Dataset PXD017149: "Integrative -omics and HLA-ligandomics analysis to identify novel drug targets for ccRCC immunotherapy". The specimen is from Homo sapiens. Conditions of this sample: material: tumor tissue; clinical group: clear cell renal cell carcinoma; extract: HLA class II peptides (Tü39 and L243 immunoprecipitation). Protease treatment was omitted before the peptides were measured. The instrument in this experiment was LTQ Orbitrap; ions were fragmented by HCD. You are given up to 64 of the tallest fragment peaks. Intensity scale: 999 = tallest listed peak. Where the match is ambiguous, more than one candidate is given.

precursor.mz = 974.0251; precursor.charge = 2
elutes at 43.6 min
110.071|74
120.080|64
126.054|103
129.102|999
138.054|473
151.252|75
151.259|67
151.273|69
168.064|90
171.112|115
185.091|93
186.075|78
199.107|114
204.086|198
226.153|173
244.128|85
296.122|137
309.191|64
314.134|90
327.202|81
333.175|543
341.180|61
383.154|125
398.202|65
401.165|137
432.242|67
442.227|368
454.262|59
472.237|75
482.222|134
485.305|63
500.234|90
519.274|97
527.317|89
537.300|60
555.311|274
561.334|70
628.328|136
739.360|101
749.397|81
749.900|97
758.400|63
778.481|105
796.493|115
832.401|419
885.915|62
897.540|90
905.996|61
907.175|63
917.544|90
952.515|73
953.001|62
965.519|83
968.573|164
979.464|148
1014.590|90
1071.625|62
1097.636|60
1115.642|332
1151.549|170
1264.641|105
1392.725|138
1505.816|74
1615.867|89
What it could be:
1) TPKDIKLTAFPSESVKEG	confident, 99%
Mods: none
Share of listed intensity explained: 61%
Bonds covered: 12 of 17
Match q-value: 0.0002
Source protein: Vascular cell adhesion protein 1 (VCAM1, P19320)
Species: Homo sapiens
Neutral mass: 1946.036 Da
Ions assigned:
| m/z | ion |
|---|---|
| 120.08 | immonium F |
| 171.11 | a2 |
| 185.09 | int. PS |
| 199.11 | b2 |
| 226.15 | int. PK |
| 244.13 | int. KD |
| 296.12 | int. PSE-H2O |
| 309.19 | b3-H2O |
| 314.13 | int. PSE |
| 327.20 | b3 |
| 333.18 | y3 |
| 341.18 | int. PKD |
| 401.17 | int. PSES |
| 432.24 | y4 |
| 442.23 | b4 |
| 454.26 | int. PKDI |
| 485.31 | int. KDIK |
| 500.23 | int. PSESV |
| 519.27 | y5 |
| 527.32 | a5 |
| 537.30 | b5-H2O |
| 555.31 | b5 |
| 628.33 | int. PSESVK |
| 749.40 | b14-H2O^2+ |
| 749.90 | b14-NH3^2+ |
| 758.40 | b14^2+ |
| 778.48 | b7-H2O |
| 796.49 | b7 |
| 832.40 | y8 |
| 897.54 | b8 |
| 965.52 | p-NH3^2+ |
| 968.57 | b9 |
| 979.46 | y9 |
| 1097.64 | b10-H2O |
| 1115.64 | b10 |
| 1151.55 | y11 |
| 1264.64 | y12 |
| 1392.73 | y13 |
| 1505.82 | y14 |